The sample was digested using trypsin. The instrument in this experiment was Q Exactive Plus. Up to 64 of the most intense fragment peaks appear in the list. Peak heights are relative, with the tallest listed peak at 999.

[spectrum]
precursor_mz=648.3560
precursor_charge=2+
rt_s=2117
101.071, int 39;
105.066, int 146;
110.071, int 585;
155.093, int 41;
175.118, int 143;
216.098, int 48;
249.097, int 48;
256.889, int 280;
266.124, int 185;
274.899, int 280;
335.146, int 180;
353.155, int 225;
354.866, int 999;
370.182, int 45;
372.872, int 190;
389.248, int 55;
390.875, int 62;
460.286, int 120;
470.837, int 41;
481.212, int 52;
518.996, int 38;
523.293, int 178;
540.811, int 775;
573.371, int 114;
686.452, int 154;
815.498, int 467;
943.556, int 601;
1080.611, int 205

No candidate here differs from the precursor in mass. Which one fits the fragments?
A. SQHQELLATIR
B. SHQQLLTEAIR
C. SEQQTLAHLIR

A (SQHQELLATIR). The b and y ions that match come to 12 for A, 5 for B and 1 for C.

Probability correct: 99%
What each peak is: imm. Q = 101.071 | imm. H = 110.071 | y1 = 175.118 | b2 = 216.098 | int QH = 266.124 | b3-H2O = 335.146 | b3 = 353.155 | y3 = 389.248 | y4 = 460.286 | b4 = 481.212 | y9²⁺ = 540.811 | y5 = 573.371 | y6 = 686.452 | y7 = 815.498 | y8 = 943.556 | y9 = 1080.611